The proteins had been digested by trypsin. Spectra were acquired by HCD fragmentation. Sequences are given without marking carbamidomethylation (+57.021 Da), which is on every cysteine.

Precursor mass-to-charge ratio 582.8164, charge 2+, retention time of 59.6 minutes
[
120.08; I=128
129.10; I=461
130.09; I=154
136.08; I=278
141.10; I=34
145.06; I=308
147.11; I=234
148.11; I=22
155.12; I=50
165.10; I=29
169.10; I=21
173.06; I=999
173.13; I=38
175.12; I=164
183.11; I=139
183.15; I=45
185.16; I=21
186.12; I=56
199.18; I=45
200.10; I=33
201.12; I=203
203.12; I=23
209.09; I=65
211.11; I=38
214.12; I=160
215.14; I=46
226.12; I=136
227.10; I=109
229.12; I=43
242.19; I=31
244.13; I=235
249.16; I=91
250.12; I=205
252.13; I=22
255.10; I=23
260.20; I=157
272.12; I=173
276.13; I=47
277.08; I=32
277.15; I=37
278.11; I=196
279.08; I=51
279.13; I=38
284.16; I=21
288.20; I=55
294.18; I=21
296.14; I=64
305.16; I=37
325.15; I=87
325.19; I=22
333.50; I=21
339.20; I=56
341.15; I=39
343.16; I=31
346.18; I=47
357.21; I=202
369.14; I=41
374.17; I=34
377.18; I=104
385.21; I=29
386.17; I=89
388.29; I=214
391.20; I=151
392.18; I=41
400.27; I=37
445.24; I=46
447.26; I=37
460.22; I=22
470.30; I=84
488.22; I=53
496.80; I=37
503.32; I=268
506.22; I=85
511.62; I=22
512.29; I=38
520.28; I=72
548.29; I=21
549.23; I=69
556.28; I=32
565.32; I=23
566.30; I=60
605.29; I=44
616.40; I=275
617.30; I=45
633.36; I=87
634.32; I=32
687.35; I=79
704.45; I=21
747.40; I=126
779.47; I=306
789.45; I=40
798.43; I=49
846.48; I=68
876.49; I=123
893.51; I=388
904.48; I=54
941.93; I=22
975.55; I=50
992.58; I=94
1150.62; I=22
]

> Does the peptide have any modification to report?
Yes, the peptide has carbamylation on the N-terminus.

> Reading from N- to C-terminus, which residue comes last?
Lysine (K)

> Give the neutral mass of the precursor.
1163.618 Da, calculated as (m/z − 1.00728) × 2.

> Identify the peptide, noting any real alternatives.
[Carbamyl]-EVNYIDKIK
Reliability: 0.99

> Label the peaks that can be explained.
y_1-H2O at 129.10; y_1-NH3 at 130.09; Imm-Y at 136.08; a_1 at 145.06; y_1 at 147.11; b_1 at 173.06; int(VN-CO) at 186.12; int(ID-CO) at 201.12; int(VN) at 214.12; int(ID) at 229.12; y_2-H2O at 242.19; a_2 at 244.13; int(YI-CO) at 249.16; int(NY-CO) at 250.12; y_2 at 260.20; b_2 at 272.12; int(YI) at 277.15; int(NY) at 278.11; int(IDK) at 357.21; b_3-NH3 at 369.14; int(VNY) at 377.18; b_3 at 386.17; y_3 at 388.29; int(NYI) at 391.20; int(YID) at 392.18; y_7++ at 447.26; int(IDKI) at 470.30; y_8++ at 496.80; y_4 at 503.32; int(NYID) at 506.22; int(YIDK) at 520.28; b_4 at 549.23; y_5 at 616.40; y_6 at 779.47; y_7-NH3 at 876.49; y_7 at 893.51; y_8-NH3 at 975.55; y_8 at 992.58

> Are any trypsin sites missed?
Yes, 1: after K7.

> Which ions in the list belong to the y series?
y1, y2, y3, y4, y5, y6, y7 and y8.

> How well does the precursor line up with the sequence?
Theoretical m/z 582.8166; mass error -0.3 ppm.